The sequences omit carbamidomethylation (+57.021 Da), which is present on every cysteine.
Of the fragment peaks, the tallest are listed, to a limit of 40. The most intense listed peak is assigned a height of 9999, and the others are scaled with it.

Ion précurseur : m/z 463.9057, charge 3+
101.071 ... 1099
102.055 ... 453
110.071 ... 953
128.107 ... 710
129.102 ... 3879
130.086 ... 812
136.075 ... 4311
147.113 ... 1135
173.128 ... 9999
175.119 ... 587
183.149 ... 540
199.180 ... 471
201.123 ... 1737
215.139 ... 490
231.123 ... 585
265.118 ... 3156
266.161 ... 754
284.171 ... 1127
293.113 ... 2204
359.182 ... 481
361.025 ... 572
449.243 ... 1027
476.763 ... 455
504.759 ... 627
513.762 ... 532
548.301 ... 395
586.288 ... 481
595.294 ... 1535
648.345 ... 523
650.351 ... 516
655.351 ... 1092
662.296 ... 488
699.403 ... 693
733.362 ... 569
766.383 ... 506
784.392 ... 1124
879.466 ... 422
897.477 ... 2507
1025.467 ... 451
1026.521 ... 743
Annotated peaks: 173.128 -> a2, 136.075 -> Y immonium, 129.102 -> y1-H2O, 265.118 -> int. YE-CO, 897.477 -> y7, 293.113 -> int. YE, 201.123 -> b2, 595.294 -> y9²⁺, 147.113 -> y1, 284.171 -> y2, 784.392 -> y6, 655.351 -> y5, 449.243 -> y7²⁺, 110.071 -> H immonium, 130.086 -> y1-NH3, 266.161 -> y2-H2O, 1026.521 -> y8, 504.759 -> y8-H2O²⁺, 513.762 -> y8²⁺, 766.383 -> y6-H2O, 586.288 -> y9-H2O²⁺, 102.055 -> E immonium, 879.466 -> y7-H2O
Sequence: TVYELENEKHK [confident]
Chemical formula: C61H96N16O21 | Calculated mass: 1388.6936 Da | Intensity explained: 81% | Backbone bonds with an ion: 7 of 10 | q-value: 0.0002 | Taxon: Homo sapiens | Observed mass: 1388.695 Da

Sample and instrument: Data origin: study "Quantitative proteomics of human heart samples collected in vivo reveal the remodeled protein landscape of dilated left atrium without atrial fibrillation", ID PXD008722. Origin (species): Homo sapiens. The proteins underwent trypsin digestion. Mass spectrometer Q Exactive, fragmentation HCD.